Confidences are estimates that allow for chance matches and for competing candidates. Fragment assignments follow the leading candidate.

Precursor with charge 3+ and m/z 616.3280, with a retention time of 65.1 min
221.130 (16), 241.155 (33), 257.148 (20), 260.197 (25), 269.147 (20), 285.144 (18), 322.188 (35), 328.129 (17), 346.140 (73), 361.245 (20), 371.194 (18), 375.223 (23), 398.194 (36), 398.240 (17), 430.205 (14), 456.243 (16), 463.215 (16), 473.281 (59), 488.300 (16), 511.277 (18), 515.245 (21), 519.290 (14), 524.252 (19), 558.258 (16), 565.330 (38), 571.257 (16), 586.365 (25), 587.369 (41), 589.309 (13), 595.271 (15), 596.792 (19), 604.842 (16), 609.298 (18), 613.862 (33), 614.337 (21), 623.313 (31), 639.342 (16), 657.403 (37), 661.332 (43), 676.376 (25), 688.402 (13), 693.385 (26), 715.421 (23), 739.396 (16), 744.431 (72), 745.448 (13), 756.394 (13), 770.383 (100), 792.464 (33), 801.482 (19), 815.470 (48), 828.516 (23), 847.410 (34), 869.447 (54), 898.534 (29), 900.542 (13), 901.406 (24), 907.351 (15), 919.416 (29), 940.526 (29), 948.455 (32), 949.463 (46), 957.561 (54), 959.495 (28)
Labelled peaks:
y4: 473.281
y5 +I: 586.365
y6 +A: 657.403
y7 +S: 744.431
y8 +A: 815.470
b5: 515.245
b9: 919.416
b9-H2O: 901.406
Shortlist:
1) TGEQVAFEGIASAIIQGR | good, 90%
Modified residues: none; Monoisotopic mass: 1845.9585 Da; Bonds covered: 7 of 17; Observed mass: 1845.962 Da; Residues the ladder does not order: T1-V5, A6-G9, I15-R18

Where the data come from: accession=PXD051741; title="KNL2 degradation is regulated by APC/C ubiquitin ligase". Source species: Arabidopsis thaliana. Experimental condition: extract: IgG bead affinity purification, in-gel tryptic digest. Proteins were cut into peptides with trypsin. The data come from maXis.